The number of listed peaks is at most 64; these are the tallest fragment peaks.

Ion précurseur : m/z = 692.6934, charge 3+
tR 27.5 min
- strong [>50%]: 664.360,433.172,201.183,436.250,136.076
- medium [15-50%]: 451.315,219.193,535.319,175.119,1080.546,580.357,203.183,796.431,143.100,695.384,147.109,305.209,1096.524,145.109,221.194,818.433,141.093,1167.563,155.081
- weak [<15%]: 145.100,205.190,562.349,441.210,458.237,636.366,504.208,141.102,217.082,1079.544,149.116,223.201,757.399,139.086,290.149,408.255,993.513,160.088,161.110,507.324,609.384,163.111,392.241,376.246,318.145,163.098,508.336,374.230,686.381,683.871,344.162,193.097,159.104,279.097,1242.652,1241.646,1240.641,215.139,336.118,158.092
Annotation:
y1+ +K(+304.21)	451.315
y2+ +E	580.357
y3+ +D	695.384
y4+ +T	796.431
b1+ +(+304.21)-M	436.250
b2+ +V	535.319
b3+ +E	664.360
b5+ +PG	818.433
b7+ +YD	1096.524
b8+ +A	1167.563
y2-H2O+	562.349
a1+	408.255
a2+	507.324
a3+	636.366
internal PG	155.081
internal LT	215.139
internal TD	217.082
internal YD	279.097
internal PGY	318.145
internal GYD	336.118
internal PGYD	433.172
internal PGYDA	504.208
imm(Y)	136.076
tag ion	305.209
Proposed sequence: (+304.21)-MVEPGYDALTDEK(+304.21)
Certainty: very strong
Backbone bonds with an ion: 10 of 12
Source protein: Isocitrate dehydrogenase [NADP] (icd, B0JL76)
Protein positions: 293-305
Measured neutral mass: 2075.058 Da
Order not shown by the fragments: P4-G5, Y6-D7

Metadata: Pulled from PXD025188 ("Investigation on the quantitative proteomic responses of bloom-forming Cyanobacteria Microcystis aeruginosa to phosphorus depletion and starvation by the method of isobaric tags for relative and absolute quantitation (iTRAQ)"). The sample derives from Microcystis aeruginosa. Sample conditions: strain: FACHB-905; material: cells; medium: BG-11 with varied phosphorus; time: 7 days; mixed conditions: phosphorus 5.4 mg/L (2 replicates), 0.054 mg/L (3 replicates), 0 mg/L (3 replicates); fraction: SCX fraction 5. The digesting enzyme was trypsin. The fragmentation method was HCD, and the measurements were made on Q Exactive HF.